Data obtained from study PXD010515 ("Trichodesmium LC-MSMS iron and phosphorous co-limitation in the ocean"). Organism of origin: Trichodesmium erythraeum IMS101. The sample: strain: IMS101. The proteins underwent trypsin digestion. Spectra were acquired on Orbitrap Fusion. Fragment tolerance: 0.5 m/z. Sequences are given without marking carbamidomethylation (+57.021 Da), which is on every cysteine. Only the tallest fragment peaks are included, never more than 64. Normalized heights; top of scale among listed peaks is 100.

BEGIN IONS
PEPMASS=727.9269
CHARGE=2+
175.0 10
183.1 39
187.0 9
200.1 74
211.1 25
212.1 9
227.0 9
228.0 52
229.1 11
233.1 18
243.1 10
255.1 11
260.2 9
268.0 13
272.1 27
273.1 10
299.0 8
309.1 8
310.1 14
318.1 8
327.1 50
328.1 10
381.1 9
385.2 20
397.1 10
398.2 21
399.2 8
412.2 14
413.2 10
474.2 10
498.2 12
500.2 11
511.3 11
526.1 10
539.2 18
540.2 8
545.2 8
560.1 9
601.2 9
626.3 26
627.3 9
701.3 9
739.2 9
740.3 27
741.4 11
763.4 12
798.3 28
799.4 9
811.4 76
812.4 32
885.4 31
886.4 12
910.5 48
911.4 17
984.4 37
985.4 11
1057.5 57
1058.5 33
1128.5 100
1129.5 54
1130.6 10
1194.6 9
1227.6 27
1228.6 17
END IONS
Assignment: NLVAFVANGAILPR
Match probability: 99%
Molecular formula: C67H111N19O17 | Calculated mass: 1453.8405 Da | Matched intensity: 66% | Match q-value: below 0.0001 | Species: Trichodesmium erythraeum | Precursor neutral mass: 1453.839 Da
Peak identities:
y1: 175.0
a2: 200.1
b2-NH3: 211.1
b2: 228.0
y2-NH3: 255.1
y2: 272.1
a3: 299.0
b3-H2O: 309.1
b3-NH3: 310.1
b3: 327.1
b4-NH3: 381.1
y3: 385.2
b4: 398.2
b4 M+1: 399.2
y4: 498.2
b5: 545.2
y6 or b6-H2O: 626.3
y7: 740.3
y7 M+1: 741.4
y8: 811.4
y8 M+1: 812.4
y9: 910.5
y9 M+1: 911.4
y10: 1057.5
y10 M+1: 1058.5
y11: 1128.5
y11 M+1: 1129.5
y12: 1227.6
y12 M+1: 1228.6